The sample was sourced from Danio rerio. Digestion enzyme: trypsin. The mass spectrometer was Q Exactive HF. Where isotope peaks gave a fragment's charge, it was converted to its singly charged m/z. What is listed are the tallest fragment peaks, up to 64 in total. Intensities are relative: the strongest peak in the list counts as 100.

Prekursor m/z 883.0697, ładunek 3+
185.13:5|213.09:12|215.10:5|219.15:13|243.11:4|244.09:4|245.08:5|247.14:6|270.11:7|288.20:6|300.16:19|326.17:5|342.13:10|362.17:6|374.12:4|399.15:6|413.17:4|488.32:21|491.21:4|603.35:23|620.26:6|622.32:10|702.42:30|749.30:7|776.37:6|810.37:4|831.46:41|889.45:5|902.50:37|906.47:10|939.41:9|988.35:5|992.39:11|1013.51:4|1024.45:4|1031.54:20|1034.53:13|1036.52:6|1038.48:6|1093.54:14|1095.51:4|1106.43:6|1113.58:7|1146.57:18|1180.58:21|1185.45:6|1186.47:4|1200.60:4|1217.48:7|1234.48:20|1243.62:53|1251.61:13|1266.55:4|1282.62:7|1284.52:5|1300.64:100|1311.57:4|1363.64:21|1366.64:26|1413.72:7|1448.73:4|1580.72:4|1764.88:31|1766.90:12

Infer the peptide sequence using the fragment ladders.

The precursor ion (m/z 883.0697, charge 3+) has a neutral mass of 2646.187 Da.

Take water plus a proton (19.018) as the start and read the y series from the C-terminus:
y2 288.20: +269.18 = perhaps L/I + R (order unknown)
y4 488.32: +200.12 = perhaps L/I + S, or T + V (order unknown)
y5 603.35: +115.03 = D
y6 702.42: +99.07 = V
y7 831.46: +129.04 = E
y8 902.50: +71.04 = A
y9 1031.54: +129.04 = E
y10 1146.57: +115.03 = D
y11 1243.62: +97.05 = P
y12 1300.64: +57.02 = G
y13 1413.72: +113.08 = L/I
From the last y ion to the intact peptide (MH+): 1233.47 = a gap, not read here

b series from the N-terminal end, starting value H+ (1.007):
b2 247.14: +246.13 = perhaps F + V (order unknown)
b3 362.17: +115.03 = D
b4 491.21: +129.04 = E
b5 620.26: +129.05 = E
b6 749.30: +129.04 = E
b? 992.39: +243.09 = perhaps D + Q, or E + N, or G + W (order unknown)
b? 1106.43: +114.04 = N
b? 1234.48: +128.05 = Q

From these steps alone: [gap 246.13]DEEE[gap 243.09]NQLGPDEAEVD[gap 200.12][gap 269.18]. Mass does not tell L from I, so L stands for either.

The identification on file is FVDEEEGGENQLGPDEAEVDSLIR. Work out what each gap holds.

246.13 Da is FV, whose residues add up to 246.137.
243.09 Da is GGE, whose residues add up to 243.086.
200.12 Da is SL, whose residues add up to 200.116.
269.18 Da is IR, whose residues add up to 269.185.
Total: 2646.193 Da calculated, 2646.187 Da from the precursor.

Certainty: very strong
Fragment ions: int(PD) at 213.09; int(VD) at 215.10; a_2 at 219.15; int(NQ) at 243.11; int(EN) at 244.09; int(DE) at 245.08; b_2 at 247.14; int(GPD) at 270.11; y_2 at 288.20; int(AEV) at 300.16; int(PDE) at 342.13; b_3 at 362.17; int(DEE) at 374.12; int(GPDE) at 399.15; int(PDEA) at 413.17; y_4 at 488.32; b_4 at 491.21; y_5 at 603.35; b_5 at 620.26; y_11 2+ at 622.32; y_6 at 702.42; b_6 at 749.30; y_7 at 831.46; y_8 at 902.50; b_9 at 992.39; y_9 at 1031.54; b_10 at 1106.43; y_10 at 1146.57; b_11 at 1234.48; y_11 at 1243.62; y_12-H2O at 1282.62; y_12 at 1300.64; y_13 at 1413.72